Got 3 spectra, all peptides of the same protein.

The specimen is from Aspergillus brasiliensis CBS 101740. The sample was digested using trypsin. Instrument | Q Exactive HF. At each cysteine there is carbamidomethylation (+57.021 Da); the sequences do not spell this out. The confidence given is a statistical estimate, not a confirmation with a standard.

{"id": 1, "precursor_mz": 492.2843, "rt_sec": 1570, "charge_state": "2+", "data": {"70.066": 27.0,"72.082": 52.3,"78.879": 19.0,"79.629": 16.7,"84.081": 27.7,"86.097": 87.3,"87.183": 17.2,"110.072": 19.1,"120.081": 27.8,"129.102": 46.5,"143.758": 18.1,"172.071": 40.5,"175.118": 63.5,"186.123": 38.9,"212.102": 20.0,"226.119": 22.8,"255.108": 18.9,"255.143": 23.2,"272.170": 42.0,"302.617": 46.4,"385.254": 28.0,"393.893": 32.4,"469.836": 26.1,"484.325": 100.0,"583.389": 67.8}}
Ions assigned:
484.325 y4
86.097 immonium L/I
583.389 y5
175.118 y1
72.082 immonium V
272.170 y2
172.071 b2
385.254 y3
70.066 immonium P
255.143 y2-NH3
255.108 b3-H2O
ID: GNTQVVLPR
Confidence: 0.99

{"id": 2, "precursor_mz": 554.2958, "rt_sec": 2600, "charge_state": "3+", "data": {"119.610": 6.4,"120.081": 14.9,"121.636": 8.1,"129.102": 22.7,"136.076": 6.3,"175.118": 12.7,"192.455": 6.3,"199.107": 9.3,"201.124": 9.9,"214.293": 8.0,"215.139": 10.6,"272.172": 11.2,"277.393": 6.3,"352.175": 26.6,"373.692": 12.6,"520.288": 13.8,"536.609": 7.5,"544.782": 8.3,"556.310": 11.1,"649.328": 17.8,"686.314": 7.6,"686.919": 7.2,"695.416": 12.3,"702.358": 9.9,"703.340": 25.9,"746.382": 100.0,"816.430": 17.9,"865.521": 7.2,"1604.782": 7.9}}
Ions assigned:
746.382 y6
352.175 b6²⁺
703.340 b6
816.430 b7
649.328 y5
120.081 immonium F
520.288 y4
175.118 y1
373.692 y6²⁺
272.172 y2
556.310 b5
199.107 TP internal
544.782 y9-NH3²⁺
686.314 b6-NH3
ID: KVVDNM(+15.99)IVPEFTPR
Confidence: 0.99

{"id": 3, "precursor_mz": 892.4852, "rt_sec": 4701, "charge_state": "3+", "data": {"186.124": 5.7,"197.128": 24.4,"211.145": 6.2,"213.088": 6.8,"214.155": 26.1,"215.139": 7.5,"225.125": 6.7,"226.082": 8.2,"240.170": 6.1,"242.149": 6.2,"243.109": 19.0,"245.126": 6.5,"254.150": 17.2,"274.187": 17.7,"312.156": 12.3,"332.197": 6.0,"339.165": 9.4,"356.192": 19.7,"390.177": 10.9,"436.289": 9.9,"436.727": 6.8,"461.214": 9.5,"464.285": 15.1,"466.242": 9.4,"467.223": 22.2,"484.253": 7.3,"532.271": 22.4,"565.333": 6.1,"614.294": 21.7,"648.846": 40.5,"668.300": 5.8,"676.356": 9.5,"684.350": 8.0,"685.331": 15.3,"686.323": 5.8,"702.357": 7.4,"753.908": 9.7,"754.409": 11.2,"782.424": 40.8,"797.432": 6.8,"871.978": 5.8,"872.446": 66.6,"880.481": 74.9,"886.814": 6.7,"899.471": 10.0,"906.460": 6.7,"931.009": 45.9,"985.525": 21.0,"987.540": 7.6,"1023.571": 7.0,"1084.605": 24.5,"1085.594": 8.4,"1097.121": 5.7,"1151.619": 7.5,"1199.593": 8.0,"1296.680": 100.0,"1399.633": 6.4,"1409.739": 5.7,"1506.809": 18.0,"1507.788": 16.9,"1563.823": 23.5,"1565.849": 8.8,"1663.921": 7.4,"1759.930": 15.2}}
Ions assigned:
1296.680 y11
880.481 y16²⁺
872.446 y7
931.009 y17²⁺
782.424 y14²⁺
648.846 y11²⁺
214.155 a2
1084.605 y9
197.128 PV internal
1563.823 y14
532.271 y4
467.223 b4-NH3
614.294 b5-NH3
985.525 y8
356.192 b3
243.109 NQ internal
1506.809 y13
274.187 y2
254.150 PVG internal
685.331 b6-NH3
1759.930 y16
464.285 PVGPL internal
312.156 PDV internal
754.409 y13²⁺ M+1
390.177 NQF internal
899.471 b8-NH3
753.908 y13²⁺
461.214 NQFA internal
466.242 b4-H2O
339.165 b3-NH3
684.350 b6-H2O
987.540 y18²⁺
1151.619 b11-H2O
215.139 IT internal
702.357 b6
484.253 b4
436.727 y7²⁺
213.088 PD internal
797.432 b7-H2O
225.125 b2-NH3
886.814 precursor-NH3³⁺
211.145 PL internal
242.149 b2
332.197 FAI internal
871.978 y16-NH3²⁺
1409.739 y12
ID: QINQFAITPVGPLPDVLPKDEEVR
Confidence: 0.99

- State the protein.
  Glutathione S-transferase omega-like 2 (ASPBRDRAFT_59296, A0A1L9U5A7).

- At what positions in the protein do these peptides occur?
  GNTQVVLPR (573-581), KVVDNMIVPEFTPR (757-770), QINQFAITPVGPLPDVLPKDEEVR (1419-1442).

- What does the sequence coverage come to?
  Sequence coverage: 47/1447 residues, 3%.